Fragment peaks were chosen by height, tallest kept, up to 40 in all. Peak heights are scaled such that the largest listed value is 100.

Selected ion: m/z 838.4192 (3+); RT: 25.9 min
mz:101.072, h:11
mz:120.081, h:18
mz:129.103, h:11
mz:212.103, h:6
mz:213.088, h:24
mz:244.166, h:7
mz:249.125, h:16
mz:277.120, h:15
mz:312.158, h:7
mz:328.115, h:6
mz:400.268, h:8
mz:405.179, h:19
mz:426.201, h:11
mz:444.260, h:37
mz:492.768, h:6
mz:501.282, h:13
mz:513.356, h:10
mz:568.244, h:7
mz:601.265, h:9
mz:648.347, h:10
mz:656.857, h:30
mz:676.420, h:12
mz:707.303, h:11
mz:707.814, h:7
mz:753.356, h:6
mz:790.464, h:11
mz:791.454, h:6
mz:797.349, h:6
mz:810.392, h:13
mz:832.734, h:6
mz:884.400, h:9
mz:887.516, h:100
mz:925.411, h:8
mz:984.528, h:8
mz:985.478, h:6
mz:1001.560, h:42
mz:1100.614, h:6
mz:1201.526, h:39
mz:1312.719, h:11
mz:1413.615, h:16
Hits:
1) FEQYKGMTTDPDVNPNYIRPK [high]
Chemical formula: C112H169N29O35S; Monoisotopic mass: 2512.2057 Da; Mass error: +12.0 ppm; Share of listed intensity explained: 92%; Observed mass: 2512.236 Da; Termini: one end was not made by the enzyme; Residues whose order the peaks leave open: F1-E2, K5-G6, T8-D10, P11-D12, P20-K21
Peaks accounted for: 244.166: y2, 400.268: y3, 513.356: y4, 676.420: y5, 790.464: y6, 887.516: y7, 444.260: y7++, 1001.560: y8, 501.282: y8++, 1100.614: y9, 1312.719: y11, 656.857: y11++, 277.120: b2, 405.179: b3, 568.244: b4, 753.356: b6, 884.400: b7, 1201.526: b10, 601.265: b10++, 1413.615: b12, 707.303: b12++, 129.103: y1-H2O, 984.528: y8-NH3, 492.768: y8-NH3++, 648.347: y11-NH3++, 249.125: a2, 832.734: precursor-NH3+++, 212.103: NP internal, 213.088: DP internal, 312.158: PDV internal, 328.115: DPD internal, 426.201: PDVN internal, 101.072: Imm-Q, 120.081: Imm-F

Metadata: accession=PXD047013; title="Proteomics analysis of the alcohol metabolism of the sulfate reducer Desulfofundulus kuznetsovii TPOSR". The sample derives from Desulfofundulus sp. TPOSR. Sample conditions: strain: TPOSR (DSM 110707); genome: GCF_011393055.1; material: cells; treatment: methanol (20 mM) as electron donor; time: mid-exponential phase. The proteins had been digested by trypsin. Precursors were fragmented using HCD; instrument: Orbitrap Exploris 480.